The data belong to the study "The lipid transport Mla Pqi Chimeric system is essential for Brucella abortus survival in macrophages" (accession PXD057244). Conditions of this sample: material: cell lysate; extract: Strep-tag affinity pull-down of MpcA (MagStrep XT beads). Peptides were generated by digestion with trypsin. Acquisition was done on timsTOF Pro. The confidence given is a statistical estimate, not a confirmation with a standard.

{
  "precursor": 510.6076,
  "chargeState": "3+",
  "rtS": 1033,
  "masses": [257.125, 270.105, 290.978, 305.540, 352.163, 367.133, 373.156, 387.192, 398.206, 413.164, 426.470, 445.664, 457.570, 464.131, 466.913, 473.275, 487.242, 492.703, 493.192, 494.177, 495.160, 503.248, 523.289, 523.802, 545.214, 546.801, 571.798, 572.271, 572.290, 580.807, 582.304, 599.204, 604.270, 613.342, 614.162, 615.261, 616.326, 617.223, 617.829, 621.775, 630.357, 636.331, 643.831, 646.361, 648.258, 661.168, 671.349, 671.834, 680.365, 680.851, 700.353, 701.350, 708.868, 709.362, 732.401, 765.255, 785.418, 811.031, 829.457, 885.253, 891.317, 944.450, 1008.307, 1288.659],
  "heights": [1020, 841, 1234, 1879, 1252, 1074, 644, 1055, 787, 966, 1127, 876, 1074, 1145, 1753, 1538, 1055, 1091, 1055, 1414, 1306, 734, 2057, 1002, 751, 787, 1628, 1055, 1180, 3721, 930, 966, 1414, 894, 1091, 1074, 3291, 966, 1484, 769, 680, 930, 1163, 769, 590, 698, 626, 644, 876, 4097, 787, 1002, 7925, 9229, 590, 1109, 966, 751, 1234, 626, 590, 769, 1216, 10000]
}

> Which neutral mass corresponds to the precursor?
Multiplying (m/z − 1.00728) by 3 gives a neutral mass of 1528.801 Da.

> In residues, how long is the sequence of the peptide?
It contains 15 residues.

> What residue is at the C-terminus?
Arginine, i.e. R.

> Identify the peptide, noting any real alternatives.
1) LGAGADTVSQGEIRR | 99%

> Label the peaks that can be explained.
* 630.36 = y5
* 523.29 = y9++
* 580.81 = y10++
* 616.33 = y11++
* 1288.66 = y12
* 680.37 = y13++
* 708.87 = y14++
* 613.34 = y5-NH3
* 571.80 = y10-H2O++
* 572.29 = y10-NH3++
* 636.33 = y12-NH3++
* 671.35 = y13-H2O++
* 671.83 = y13-NH3++
* 700.35 = y14-NH3++
* 257.13 = internal GAGA
* 387.19 = internal ADTV